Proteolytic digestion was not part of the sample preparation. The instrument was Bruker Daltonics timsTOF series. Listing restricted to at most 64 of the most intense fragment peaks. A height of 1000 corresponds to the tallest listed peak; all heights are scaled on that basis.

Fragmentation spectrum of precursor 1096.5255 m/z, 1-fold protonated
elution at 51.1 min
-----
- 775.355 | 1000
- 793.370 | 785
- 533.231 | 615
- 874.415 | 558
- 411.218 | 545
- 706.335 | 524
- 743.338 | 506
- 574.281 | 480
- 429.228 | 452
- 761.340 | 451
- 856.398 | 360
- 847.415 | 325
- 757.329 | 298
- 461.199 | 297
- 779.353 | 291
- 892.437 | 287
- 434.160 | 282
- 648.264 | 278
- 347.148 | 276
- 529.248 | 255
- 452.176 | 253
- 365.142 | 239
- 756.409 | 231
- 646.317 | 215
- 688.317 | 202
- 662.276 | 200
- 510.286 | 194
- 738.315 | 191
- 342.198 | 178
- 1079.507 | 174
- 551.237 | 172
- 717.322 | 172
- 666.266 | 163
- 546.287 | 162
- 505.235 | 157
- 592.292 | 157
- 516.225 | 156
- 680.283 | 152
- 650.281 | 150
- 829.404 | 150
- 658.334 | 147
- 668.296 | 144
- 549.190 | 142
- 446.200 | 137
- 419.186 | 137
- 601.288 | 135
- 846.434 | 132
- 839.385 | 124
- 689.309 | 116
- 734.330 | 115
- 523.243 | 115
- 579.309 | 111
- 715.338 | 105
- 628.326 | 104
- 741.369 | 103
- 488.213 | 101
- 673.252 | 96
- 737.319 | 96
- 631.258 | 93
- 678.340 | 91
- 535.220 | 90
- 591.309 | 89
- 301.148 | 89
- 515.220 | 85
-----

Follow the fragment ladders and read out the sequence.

Precursor neutral mass is 1095.518 Da (m/z 1096.5255, charge state 1+).

The b ladder begins at 1.007 (a proton) and is read from the N-terminus:
b 342.198: +341.191 = residues not identified by this step
b 429.228: +87.030 = S
b 592.292: +163.064 = Y
b 706.335: +114.043 = N
b 793.370: +87.035 = S
b 892.437: +99.067 = V
From the final b ion to the whole peptide (MH+ minus water): 186.08 = W

Sequence with mass gaps: [gap 341.191]SYNSVW.

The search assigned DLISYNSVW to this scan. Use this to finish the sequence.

341.191 = DLI (calculated 341.195)
The whole peptide comes to 1095.524 Da, against 1095.518 measured.

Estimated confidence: 99%
Assignments:
- 301.148: internal NSV
- 342.198: b3
- 365.142: internal SYN
- 411.218: b4-18
- 429.228: b4
- 452.176: internal SYNS
- 488.213: y4-17
- 505.235: y4
- 574.281: b5-18
- 592.292: b5
- 650.281: y5-18
- 668.296: y5
- 678.340: a6
- 688.317: b6-18
- 689.309: b6-17
- 706.335: b6
- 737.319: y6-18
- 775.355: b7-18
- 793.370: b7
- 874.415: b8-18
- 892.437: b8
- 1079.507: parent-17